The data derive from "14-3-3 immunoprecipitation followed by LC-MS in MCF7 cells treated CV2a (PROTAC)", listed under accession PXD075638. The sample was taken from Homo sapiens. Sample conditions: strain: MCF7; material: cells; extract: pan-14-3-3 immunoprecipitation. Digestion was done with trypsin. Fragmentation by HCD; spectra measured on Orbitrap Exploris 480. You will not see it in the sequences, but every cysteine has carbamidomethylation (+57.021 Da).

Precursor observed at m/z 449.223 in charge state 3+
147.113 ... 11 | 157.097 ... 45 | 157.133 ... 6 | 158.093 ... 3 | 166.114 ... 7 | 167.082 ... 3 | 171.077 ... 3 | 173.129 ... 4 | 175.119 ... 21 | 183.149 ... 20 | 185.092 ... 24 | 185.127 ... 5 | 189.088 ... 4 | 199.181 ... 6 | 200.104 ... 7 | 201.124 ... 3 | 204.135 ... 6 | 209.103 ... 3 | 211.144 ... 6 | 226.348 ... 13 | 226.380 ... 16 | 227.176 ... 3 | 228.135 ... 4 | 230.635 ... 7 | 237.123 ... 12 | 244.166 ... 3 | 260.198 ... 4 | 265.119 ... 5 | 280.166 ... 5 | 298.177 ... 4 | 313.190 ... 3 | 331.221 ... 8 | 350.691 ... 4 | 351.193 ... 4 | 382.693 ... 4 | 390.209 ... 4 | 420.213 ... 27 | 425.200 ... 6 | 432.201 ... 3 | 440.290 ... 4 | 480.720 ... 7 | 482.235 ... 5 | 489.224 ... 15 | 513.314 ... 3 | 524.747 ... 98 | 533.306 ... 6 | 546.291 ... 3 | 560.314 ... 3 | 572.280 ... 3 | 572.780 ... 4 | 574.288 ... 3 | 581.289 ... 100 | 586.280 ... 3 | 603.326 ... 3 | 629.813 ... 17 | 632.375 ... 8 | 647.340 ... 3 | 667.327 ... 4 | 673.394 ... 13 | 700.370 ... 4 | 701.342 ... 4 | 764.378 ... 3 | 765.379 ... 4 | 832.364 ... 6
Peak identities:
* 175.119 = y1
* 331.221 = y2
* 166.114 = y2++
* 230.635 = y3++
* 425.200 = y6++
* 489.224 = y7++
* 524.747 = y8++
* 581.289 = y9++
* 629.813 = y10++
* 420.213 = y10+++
* 185.092 = b2
* 298.177 = b3
* 586.280 = b10++
* 158.093 = y1-NH3
* 572.280 = y4-NH3
* 832.364 = y6-NH3
* 480.720 = y7-NH3++
* 572.780 = y9-NH3++
* 167.082 = b2-H2O
* 280.166 = b3-H2O
* 157.097 = a2
* 183.149 = PL-CO internal
* 200.104 = AQ internal
* 211.144 = PL internal
* 313.190 = LAQ internal
What it could be: {"SPLAQMEEERR": "99%"}
Elemental formula: C54H92N18O20S | Calculated monoisotopic mass: 1344.6456 Da | Bond coverage: 8 of 10 | Source protein: Septin-7 (SEPTIN7, Q16181) | Observed mass: 1344.647 Da | Residues whose order the peaks leave open: M6-E8